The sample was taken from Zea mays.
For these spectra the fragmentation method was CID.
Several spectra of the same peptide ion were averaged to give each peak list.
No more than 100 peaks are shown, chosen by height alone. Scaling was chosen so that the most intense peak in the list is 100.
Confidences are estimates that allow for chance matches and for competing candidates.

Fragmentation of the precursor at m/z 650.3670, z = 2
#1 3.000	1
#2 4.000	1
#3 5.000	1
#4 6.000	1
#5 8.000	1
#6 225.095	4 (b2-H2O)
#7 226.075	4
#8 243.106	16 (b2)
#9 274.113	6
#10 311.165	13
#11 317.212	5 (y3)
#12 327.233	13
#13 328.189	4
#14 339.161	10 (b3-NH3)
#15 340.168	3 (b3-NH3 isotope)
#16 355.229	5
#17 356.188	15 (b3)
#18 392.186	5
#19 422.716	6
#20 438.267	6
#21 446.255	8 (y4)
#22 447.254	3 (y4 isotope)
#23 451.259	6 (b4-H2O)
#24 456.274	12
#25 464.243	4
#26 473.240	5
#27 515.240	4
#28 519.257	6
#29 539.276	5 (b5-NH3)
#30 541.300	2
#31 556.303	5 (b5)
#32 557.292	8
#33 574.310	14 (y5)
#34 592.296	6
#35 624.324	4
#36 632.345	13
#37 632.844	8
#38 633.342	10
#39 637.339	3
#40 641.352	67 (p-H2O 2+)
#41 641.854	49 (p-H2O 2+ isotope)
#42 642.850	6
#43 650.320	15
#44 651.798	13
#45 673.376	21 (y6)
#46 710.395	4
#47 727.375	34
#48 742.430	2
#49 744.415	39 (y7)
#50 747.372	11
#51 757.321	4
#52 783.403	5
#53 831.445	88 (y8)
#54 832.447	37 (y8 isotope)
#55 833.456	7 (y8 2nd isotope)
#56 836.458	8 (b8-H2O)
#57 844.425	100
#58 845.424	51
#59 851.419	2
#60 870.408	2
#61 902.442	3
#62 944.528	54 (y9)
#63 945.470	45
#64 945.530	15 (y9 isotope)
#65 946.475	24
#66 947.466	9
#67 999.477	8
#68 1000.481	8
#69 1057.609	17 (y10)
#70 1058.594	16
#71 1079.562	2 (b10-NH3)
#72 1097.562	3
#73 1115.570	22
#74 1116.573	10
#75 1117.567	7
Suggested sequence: QNILSAVQELGK [firm, 99%]
Mods: none | Elemental formula: C56H98N16O19 | Calculated monoisotopic mass: 1298.7194 Da | Share of listed intensity explained: 48% | Cleavages seen: 8 of 11 | Stretches of unproven order: Q1-N2, L10-K12